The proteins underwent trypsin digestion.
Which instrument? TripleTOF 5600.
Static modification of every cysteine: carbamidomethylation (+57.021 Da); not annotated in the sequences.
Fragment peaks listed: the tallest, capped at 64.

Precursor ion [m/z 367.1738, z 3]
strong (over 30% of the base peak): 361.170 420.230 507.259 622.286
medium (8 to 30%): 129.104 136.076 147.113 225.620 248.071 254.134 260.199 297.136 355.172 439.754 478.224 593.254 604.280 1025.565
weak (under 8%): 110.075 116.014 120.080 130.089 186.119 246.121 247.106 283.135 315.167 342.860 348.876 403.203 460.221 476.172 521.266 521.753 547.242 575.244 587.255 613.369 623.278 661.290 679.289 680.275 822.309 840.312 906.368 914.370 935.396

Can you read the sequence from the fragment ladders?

The precursor at m/z 367.1738 with charge 3+ has a neutral mass of 1098.500 Da.

y-ion series, C-terminus onward, starting at 19.018 (water plus a proton):
y1 147.113: +128.095 = K
y2 260.199: +113.086 = L/I
y3 420.230: +160.031 = C(+57.02)
y4 507.259: +87.029 = S
y5 622.286: +115.027 = D
From the last y ion to the whole peptide (MH+): 477.22 = residues not identified by this step

b ions in order from the N-terminus, measured from a proton (1.007):
b? 315.167: +314.160 = perhaps K + W (order unknown)
b? 478.224: +163.057 = Y
b? 593.254: +115.030 = D
b? 840.312: +247.058 = perhaps C(+57.02) + S (order unknown)
(MH+ - H2O) less the final b ion: 241.18 = perhaps K + L/I (order unknown)

From these steps alone: {314.160}YDSCLK. Any L could be I.

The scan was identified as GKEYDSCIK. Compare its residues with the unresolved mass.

- GKE: calculated 314.159, observed 314.160
Total: 1098.502 Da calculated, 1098.500 Da from the precursor.

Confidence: almost certain
Marked peaks:
- 129.104: y1-H2O
- 130.089: y1-NH3
- 136.076: Imm-Y
- 147.113: y1
- 248.071: int. SC
- 254.134: y4++
- 260.199: y2
- 297.136: b5++
- 315.167: b3
- 361.170: prec-H2O+++
- 403.203: y3-NH3
- 420.230: y3
- 460.221: b4-H2O
- 478.224: b4
- 507.259: y4
- 521.753: y8++
- 575.244: b5-H2O
- 593.254: b5
- 604.280: y5-H2O
- 622.286: y5
- 822.309: b7-H2O
- 840.312: b7
- 935.396: b8-H2O